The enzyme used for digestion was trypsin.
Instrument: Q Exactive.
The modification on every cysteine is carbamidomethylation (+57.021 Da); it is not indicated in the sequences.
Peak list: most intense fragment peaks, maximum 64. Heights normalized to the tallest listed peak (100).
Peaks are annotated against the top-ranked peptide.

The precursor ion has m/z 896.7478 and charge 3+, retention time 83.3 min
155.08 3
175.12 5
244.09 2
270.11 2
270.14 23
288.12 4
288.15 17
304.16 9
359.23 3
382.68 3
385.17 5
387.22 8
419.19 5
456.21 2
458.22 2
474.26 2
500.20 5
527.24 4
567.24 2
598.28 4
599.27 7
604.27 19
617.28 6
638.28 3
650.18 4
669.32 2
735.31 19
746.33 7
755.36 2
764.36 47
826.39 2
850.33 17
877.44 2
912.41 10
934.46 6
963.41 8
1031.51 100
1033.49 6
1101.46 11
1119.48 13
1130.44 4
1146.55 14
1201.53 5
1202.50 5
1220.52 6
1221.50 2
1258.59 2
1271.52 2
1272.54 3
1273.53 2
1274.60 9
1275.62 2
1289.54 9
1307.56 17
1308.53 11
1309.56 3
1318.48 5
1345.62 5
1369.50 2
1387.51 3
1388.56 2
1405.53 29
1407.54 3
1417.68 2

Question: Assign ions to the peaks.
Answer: 175.12 y1+ +R, 304.16 y2+ +E, 764.36 y6+, 382.68 y6++, 877.44 y7+ +L, 934.46 y8+ +G, 1031.51 y9+ +P, 1146.55 y10+ +D, 1274.60 y11+ +Q, 1345.62 y12+ +A, 617.28 b6+, 746.33 b7+ +E, 1201.53 b12+, 1272.54 b13+ +A, 500.20 b5-H2O+, 599.27 b6-H2O+, 155.08 internal-PG, 244.09 internal-QD, 270.14 internal-PAT, 288.12 internal-SEA, 385.17 internal-PATD, 456.21 internal-PATDA, 527.24 internal-PATDAA

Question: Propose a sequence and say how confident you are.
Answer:
* ETSEAVEPATDAAAAQDPGLPAEYER | 0.99

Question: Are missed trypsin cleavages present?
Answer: No, none.

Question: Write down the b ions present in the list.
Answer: b6, b7, b12 and b13.

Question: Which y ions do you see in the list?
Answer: y1, y2, y6, y7, y8, y9, y10, y11 and y12.